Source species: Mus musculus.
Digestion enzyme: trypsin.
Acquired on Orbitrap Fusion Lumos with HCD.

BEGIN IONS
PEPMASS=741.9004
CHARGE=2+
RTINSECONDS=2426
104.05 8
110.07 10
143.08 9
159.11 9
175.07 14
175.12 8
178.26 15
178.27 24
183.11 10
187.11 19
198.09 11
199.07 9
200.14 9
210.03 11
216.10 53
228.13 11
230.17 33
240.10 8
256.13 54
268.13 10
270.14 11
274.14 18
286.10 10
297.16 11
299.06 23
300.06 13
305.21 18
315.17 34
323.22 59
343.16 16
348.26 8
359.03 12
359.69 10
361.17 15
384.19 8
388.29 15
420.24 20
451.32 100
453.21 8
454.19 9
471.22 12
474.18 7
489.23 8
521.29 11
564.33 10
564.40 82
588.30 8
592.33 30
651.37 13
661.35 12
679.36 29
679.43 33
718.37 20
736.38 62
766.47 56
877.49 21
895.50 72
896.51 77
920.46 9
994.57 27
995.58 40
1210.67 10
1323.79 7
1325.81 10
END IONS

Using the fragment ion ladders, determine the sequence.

The precursor ion at m/z 741.9004 carries charge 2+, so its neutral mass is 1481.786 Da.

y ladder from the C-terminus, baseline water + proton = 19.018:
y1 451.32: +432.30 = K(+304.21)
y2 564.40: +113.08 = L/I
y3 679.43: +115.03 = D
y4 766.47: +87.04 = S
y5 895.50: +129.03 = E
y6 994.57: +99.07 = V
Final y -> MH+: 488.22 = a stretch that the mass alone does not identify

b ions read from the N-terminal end; the starting point is a proton (1.007):
b2 175.07: +174.06 = a gap consistent with S + S
b3 274.14: +99.07 = V
b4 361.17: +87.03 = S
b5 489.23: +128.06 = Q
b6 588.30: +99.07 = V

Reading, N- to C-terminus: (174.06 Da)VSQVESDLK[+304.2071] (unresolved stretches are given as masses). I and L are not distinguished.

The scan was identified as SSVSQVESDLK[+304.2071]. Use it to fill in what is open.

Gap 174.06 -> SS (174.064)
Total: 1481.790 Da calculated, 1481.786 Da from the precursor.

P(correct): 0.99
Peak annotations: 175.07 b2 | 256.13 b3-H2O | 274.14 b3 | 297.16 internal-VSQ-H2O | 305.21 intact tag | 315.17 internal-VSQ | 343.16 b4-H2O | 361.17 b4 | 451.32 y1 | 471.22 b5-H2O | 489.23 b5 | 564.40 y2 | 588.30 b6 | 679.43 y3 | 766.47 y4 | 877.49 y5-H2O | 895.50 y5 | 896.51 y5 13C | 994.57 y6